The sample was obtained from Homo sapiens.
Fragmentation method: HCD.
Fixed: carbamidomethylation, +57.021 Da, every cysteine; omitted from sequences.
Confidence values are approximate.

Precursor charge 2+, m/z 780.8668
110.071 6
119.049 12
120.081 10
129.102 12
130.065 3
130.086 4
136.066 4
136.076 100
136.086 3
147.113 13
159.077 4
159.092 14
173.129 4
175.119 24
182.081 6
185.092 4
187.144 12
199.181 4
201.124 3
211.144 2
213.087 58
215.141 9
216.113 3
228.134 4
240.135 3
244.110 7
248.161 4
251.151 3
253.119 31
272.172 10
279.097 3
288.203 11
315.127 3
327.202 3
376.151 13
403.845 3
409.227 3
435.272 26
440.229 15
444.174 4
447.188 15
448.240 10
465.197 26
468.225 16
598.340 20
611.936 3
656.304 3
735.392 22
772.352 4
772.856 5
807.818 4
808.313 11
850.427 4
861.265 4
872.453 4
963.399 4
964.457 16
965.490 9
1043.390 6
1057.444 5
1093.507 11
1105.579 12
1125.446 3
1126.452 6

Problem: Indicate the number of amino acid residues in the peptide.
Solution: 12 residues long.

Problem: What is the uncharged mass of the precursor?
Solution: Applying (m/z − 1.00728) × 2 yields 1559.719 Da.

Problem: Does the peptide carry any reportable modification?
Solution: Yes, specifically cyclisation to pyroglutamate on the N-terminus.

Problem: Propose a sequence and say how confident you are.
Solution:
1. (pyro)-QLGWENDHYFLR - very high, 99%

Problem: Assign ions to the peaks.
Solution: {"y1": 175.119, "y2": 288.203, "y3": 435.272, "y4": 598.340, "y5": 735.392, "y6": 850.427, "y7": 964.457, "y8": 1093.507, "b4": 468.225, "b8": 963.399, "b9": 1126.452, "b7-H2O": 808.313, "a4": 440.229, "parent-NH3^2": 772.352, "internal GW-CO": 216.113, "internal GW": 244.110, "Imm-H": 110.071, "Imm-F": 120.081, "Imm-Y": 136.076, "Imm-W": 159.092, "parent-NH3^2 iso1": 772.856}

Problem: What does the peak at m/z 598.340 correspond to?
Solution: m/z: 598.340 | Ion: y4 | Description: the last 4 residues (YFLR), charge 1+

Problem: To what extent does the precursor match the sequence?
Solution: By calculation the m/z is 780.8651, which means an error of +2.1 ppm.